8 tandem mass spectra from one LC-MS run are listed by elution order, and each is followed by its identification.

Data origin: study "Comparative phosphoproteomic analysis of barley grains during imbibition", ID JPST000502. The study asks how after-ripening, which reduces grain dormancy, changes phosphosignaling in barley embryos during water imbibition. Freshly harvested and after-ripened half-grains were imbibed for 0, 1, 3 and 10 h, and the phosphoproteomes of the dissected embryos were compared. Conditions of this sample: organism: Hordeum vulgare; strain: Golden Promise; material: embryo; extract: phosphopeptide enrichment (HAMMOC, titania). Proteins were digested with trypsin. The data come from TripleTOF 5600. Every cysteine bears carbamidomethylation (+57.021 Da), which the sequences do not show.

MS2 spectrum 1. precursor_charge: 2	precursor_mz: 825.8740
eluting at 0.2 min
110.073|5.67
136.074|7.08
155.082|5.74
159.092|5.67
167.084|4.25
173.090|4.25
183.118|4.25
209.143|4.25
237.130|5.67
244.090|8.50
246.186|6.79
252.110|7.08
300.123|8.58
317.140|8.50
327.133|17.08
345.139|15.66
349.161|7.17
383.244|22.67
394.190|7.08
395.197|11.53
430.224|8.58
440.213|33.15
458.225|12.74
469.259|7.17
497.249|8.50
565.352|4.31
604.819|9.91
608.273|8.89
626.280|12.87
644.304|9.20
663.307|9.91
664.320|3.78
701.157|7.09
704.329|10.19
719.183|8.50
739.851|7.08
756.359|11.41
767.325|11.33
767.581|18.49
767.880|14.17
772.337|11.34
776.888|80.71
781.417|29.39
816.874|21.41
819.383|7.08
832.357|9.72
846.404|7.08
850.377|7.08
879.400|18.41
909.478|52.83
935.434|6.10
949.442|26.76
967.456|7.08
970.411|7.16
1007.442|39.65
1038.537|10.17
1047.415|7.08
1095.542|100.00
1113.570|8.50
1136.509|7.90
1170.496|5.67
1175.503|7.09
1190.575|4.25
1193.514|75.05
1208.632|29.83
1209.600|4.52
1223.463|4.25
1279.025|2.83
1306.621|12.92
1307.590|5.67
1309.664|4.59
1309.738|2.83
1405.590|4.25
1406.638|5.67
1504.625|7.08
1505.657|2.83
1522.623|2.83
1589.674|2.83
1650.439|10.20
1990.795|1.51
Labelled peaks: 383.244 y(3)+ +HVK, 879.400 y(7)+, 1007.442 y(9)+ +GA, 1136.509 y(10)+ +E, 1193.514 y(11)+ +G, 1306.621 y(12)+ +L, 704.329 y(13)++ +T, 739.851 y(14)++ +A, 244.090 b(3)+ +GDA, 345.139 b(4)+ +T, 458.225 b(5)+ +L, 772.337 b(9)+, 1405.590 b(14)+, 1504.625 b(15)+ +V, 565.352 y(5)-H3PO4+, 781.417 y(7)-H3PO4+, 909.478 y(9)-H3PO4+, 1038.537 y(10)-H3PO4+, 1095.542 y(11)-H3PO4+, 1175.503 y(11)-H2O+, 1208.632 y(12)-H3PO4+, 604.819 y(12)-H3PO4++, 1309.664 y(13)-H3PO4+, 327.133 b(4)-H2O+, 440.213 b(5)-H2O+, 626.280 b(7)-H2O+, 970.411 b(11)-H2O+, 1307.590 b(14)-H3PO4+, 1406.638 b(15)-H3PO4+, 776.888 precursor-H3PO4++, 816.874 precursor-H2O++, 155.082 internal AT-H2O, 173.090 internal AT, 110.073 imm H
Shortlist:
#1 GDATLGEGASES[+79.9663]LHVK	highly likely

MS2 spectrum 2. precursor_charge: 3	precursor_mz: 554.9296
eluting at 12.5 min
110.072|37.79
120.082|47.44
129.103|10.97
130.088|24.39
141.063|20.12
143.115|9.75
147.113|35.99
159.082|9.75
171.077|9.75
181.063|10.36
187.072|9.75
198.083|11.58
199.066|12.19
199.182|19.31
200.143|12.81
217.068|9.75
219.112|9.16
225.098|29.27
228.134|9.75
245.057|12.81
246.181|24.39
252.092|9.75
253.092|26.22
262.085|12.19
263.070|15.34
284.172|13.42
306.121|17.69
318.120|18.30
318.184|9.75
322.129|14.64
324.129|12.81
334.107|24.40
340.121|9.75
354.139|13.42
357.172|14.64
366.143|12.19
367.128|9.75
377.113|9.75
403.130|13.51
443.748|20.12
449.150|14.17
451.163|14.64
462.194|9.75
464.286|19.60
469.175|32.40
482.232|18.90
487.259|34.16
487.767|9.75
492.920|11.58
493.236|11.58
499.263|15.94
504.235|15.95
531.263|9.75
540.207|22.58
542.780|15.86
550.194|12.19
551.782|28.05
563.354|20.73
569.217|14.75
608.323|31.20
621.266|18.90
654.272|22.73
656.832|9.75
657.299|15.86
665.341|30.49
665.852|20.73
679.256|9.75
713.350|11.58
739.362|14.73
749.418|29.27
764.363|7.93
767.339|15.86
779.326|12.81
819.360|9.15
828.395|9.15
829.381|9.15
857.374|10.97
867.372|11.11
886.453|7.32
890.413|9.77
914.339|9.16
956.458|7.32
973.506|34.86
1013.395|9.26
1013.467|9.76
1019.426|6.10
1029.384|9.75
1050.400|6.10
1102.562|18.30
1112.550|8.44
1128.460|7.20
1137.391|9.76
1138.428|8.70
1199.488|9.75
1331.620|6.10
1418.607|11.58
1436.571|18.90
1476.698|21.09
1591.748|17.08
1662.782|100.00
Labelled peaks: 147.113 y(1)+ +K, 246.181 y(2)+ +V, 464.286 y(4)+ +FA, 563.354 y(5)+ +V, 749.418 y(7)+ +DA, 443.748 y(8)++ +H, 973.506 y(9)+ +S, 487.259 y(9)++, 1102.562 y(10)+ +E, 551.782 y(10)++, 608.323 y(11)++ +I, 665.341 y(12)++ +N, 1476.698 y(13)+ +M[+15.9949], 1591.748 y(14)+ +D, 187.072 b(2)+ +AD, 334.107 b(3)+ +M[+15.9949], 1029.384 b(9)+, 1199.488 b(11)+ +AV, 129.103 y(1)-H2O+, 130.088 y(1)-NH3+, 542.780 y(10)-H2O++, 656.832 y(12)-NH3++, 1662.782 precursor+, 324.129 internal HDA, 354.139 internal ESH, 377.113 internal DM[+15.9949]N, 110.072 imm H, 120.082 imm F
Shortlist:
#1 ADM[+15.9949]NIESHDAVFAVK	almost certain

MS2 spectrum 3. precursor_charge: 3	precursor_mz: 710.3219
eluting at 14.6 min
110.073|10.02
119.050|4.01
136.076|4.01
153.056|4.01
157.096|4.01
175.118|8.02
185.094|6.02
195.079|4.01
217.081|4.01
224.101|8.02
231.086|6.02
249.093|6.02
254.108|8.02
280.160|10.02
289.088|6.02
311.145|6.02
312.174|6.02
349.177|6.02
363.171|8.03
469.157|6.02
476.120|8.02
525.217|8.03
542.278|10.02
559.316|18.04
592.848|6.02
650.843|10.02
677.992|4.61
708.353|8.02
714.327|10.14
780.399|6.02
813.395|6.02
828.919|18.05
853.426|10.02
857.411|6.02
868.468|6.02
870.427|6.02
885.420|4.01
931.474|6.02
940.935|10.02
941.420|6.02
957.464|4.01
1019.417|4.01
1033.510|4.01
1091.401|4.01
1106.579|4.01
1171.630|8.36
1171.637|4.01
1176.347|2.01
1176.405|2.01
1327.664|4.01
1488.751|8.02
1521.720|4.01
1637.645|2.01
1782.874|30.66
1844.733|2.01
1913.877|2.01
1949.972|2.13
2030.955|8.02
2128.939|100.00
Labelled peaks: 175.118 y(1)+ +R, 559.316 y(4)+ +RPM, 280.160 y(4)++, 1171.630 y(10)+, 650.843 y(11)++ +E, 1488.751 y(13)+ +TS, 780.399 y(14)++ +A, 828.919 y(15)++ +P, 940.935 y(17)++ +S[+79.9663]G, 249.093 b(2)+ +TM[+15.9949], 542.278 y(4)-NH3+, 853.426 y(7)-NH3+, 1782.874 y(17)-H3PO4+, 185.094 b(2)-CH4SO+, 2128.939 precursor+
Shortlist:
#1 TM[+15.9949]S[+79.9663]GPATSETSLPVDRPMR	highly likely

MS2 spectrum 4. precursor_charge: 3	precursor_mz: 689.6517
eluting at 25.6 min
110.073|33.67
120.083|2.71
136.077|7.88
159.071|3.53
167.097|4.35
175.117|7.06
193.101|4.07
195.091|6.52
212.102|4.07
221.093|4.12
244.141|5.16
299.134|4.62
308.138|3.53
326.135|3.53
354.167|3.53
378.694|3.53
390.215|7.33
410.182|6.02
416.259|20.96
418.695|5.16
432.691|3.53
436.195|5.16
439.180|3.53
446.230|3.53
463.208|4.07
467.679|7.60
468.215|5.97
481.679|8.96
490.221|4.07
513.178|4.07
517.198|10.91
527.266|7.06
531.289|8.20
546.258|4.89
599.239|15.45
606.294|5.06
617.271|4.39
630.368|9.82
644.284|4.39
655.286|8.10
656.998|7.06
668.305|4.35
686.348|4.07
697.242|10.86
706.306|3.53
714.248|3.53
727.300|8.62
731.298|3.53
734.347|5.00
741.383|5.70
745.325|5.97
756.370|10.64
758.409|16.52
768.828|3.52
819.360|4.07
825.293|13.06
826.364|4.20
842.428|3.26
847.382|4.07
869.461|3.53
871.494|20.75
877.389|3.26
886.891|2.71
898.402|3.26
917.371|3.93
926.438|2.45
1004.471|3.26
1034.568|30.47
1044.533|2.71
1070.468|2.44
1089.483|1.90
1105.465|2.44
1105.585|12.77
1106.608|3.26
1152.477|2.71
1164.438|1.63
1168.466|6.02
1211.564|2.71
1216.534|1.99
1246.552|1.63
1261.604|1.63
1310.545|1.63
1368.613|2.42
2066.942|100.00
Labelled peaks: 175.117 y(1)+ +R, 416.259 y(4)+ +ALG, 531.289 y(5)+ +D, 630.368 y(6)+ +V, 758.409 y(7)+ +Q, 871.494 y(8)+ +L, 1034.568 y(9)+ +Y, 1105.585 y(10)+ +A, 244.141 b(2)+ +SR, 697.242 b(6)+, 825.293 b(7)+ +Q, 481.679 b(8)++ +H, 517.198 b(9)++ +A, 768.828 b(13)++, 741.383 y(7)-NH3+, 727.300 b(7)-H3PO4+, 432.691 b(8)-H3PO4++, 468.215 b(9)-H3PO4++, 1211.564 b(11)-H3PO4+, 656.998 precursor-H3PO4+++, 2066.942 precursor+, 110.073 imm H, 136.077 imm Y
Shortlist:
#1 SRS[+79.9663]NGDQHAYLQVDALGR	highly likely
#2 S[+79.9663]RSNGDQHAYLQVDALGR	less likely

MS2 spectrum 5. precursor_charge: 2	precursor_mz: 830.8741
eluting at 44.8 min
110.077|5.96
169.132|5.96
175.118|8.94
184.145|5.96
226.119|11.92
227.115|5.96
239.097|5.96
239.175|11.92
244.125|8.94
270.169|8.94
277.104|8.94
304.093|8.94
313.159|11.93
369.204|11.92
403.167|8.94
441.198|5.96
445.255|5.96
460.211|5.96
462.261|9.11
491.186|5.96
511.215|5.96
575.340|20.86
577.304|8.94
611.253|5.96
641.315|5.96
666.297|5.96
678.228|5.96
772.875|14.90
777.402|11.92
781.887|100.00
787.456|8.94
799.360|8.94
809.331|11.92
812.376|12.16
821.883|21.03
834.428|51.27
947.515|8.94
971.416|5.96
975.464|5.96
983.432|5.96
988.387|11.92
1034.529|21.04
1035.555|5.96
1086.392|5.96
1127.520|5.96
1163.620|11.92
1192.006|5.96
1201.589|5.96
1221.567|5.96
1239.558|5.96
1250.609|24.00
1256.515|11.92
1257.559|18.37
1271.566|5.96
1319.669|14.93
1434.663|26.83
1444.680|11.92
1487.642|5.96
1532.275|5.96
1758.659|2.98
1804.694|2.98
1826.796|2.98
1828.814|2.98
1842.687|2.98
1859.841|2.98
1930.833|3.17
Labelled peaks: 175.118 y(1)+ +R, 462.261 y(4)+ +SSL, 575.340 y(5)+ +L, 777.402 y(7)+ +SD, 834.428 y(8)+ +G, 947.515 y(9)+ +L, 1034.529 y(10)+ +S, 1250.609 y(12)+ +SE, 244.125 b(2)+ +KD, 1086.392 b(10)+, 1319.669 y(13)-H3PO4+, 1434.663 y(14)-H3PO4+, 226.119 b(2)-H2O+, 781.887 precursor-H3PO4++, 821.883 precursor-H2O++
Shortlist:
#1 KDS[+79.9663]SESLGSDLSSLR	highly likely

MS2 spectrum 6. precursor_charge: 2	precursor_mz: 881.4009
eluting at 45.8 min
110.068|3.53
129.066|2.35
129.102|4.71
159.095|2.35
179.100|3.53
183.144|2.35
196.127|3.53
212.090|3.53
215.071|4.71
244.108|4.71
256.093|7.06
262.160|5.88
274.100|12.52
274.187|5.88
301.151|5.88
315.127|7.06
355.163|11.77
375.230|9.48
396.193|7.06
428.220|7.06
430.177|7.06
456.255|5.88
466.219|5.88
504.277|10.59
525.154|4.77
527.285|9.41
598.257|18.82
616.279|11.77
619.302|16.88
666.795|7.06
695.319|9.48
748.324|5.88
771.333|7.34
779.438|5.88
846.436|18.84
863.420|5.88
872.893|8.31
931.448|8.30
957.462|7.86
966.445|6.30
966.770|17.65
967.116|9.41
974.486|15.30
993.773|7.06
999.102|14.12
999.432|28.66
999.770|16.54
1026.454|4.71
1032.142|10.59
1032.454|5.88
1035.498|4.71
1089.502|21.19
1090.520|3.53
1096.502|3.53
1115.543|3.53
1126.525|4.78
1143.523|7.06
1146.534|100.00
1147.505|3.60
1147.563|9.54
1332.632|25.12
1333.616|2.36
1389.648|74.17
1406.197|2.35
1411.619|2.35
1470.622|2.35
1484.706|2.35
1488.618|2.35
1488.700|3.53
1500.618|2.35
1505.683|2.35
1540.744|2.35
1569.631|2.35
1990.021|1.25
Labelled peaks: 274.187 y(2)+ +VR, 375.230 y(3)+ +T, 504.277 y(4)+ +E, 619.302 y(5)+ +D, 846.436 y(7)+ +NI, 974.486 y(8)+ +Q, 1089.502 y(9)+ +D, 1146.534 y(10)+ +G, 1332.632 y(11)+ +W, 1389.648 y(12)+ +G, 695.319 y(12)++, 1488.700 y(13)+ +V, 274.100 b(3)+ +DGT, 616.279 b(6)+ +VGW, 1143.523 b(11)+, 1488.618 b(14)+ +DET, 957.462 y(8)-NH3+, 256.093 b(3)-H2O+, 355.163 b(4)-H2O+, 598.257 b(6)-H2O+, 1470.622 b(14)-H2O+, 872.893 precursor-NH3++, 244.108 internal GW, 159.095 imm W
Shortlist:
#1 DGTVGWGDQNIDETVR	highly likely

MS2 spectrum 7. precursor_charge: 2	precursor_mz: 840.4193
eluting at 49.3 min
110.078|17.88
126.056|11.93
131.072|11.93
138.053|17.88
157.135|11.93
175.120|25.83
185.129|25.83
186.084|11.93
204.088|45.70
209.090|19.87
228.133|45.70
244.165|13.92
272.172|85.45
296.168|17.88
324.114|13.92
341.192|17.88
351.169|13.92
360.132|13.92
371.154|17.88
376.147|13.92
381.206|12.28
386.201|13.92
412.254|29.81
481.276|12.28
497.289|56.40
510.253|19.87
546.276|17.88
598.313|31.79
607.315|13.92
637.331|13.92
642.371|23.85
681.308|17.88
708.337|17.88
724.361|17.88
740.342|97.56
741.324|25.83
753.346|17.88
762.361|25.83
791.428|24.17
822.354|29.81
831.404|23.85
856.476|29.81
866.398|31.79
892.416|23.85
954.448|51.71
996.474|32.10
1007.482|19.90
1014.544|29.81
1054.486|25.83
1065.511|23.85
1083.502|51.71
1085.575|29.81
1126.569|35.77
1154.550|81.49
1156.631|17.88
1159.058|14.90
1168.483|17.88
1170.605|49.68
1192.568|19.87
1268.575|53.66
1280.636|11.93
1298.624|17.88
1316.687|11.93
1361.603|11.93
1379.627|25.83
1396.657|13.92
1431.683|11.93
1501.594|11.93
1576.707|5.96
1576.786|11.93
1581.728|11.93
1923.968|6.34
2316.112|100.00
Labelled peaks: 175.120 y(1)+ +R, 272.172 y(2)+ +P, 740.342 y(6)+, 954.448 y(8)+ +TL, 1083.502 y(9)+ +E, 1154.550 y(10)+ +A, 1268.575 y(11)+ +N, 1396.657 y(12)+ +Q, 185.129 b(2)+ +IA, 412.254 b(4)+ +VQ, 341.192 y(3)-H3PO4+, 856.476 y(8)-H3PO4+, 1065.511 y(9)-H2O+, 1170.605 y(11)-H3PO4+, 1379.627 y(12)-NH3+, 157.135 a(2)+, 791.428 precursor-H3PO4++, 831.404 precursor-H2O++
Shortlist:
#1 IAVQNAETLSLTS[+79.9663]PR	highly likely

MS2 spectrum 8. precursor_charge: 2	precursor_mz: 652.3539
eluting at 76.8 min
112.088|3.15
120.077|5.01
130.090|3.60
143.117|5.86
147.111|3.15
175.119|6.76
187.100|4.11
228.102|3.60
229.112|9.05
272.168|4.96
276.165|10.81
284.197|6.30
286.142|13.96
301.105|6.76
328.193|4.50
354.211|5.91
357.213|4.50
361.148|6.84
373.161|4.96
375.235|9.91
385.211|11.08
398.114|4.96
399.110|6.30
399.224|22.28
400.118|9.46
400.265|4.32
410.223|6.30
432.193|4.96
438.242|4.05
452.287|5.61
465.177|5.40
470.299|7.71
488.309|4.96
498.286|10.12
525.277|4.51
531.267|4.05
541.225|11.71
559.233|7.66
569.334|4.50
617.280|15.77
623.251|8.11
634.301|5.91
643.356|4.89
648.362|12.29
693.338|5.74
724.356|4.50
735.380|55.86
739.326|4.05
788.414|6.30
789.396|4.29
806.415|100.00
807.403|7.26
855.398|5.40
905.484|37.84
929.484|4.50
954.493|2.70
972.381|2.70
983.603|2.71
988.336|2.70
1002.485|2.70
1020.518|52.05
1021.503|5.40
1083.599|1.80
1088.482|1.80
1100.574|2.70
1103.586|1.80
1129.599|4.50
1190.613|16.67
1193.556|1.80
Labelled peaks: 175.119 y(1)+ +R, 276.165 y(2)+ +T, 375.235 y(3)+ +V, 648.362 y(5)+ +CL, 735.380 y(6)+ +S, 806.415 y(7)+ +A, 905.484 y(8)+ +V, 1020.518 y(9)+ +D, 1190.613 y(11)+ +GL, 284.197 b(3)+ +LGL, 399.224 b(4)+ +D, 498.286 b(5)+ +V, 569.334 b(6)+ +A, 929.484 b(9)+ +SCL, 1129.599 b(11)+ +VT, 470.299 y(4)-H2O+, 788.414 y(7)-H2O+, 789.396 y(7)-NH3+, 1002.485 y(9)-H2O+, 143.117 a(2)+, 643.356 precursor-H2O++, 432.193 internal ASCL, 112.088 imm R-NH3
Shortlist:
#1 LGLDVASCLVTR	almost certain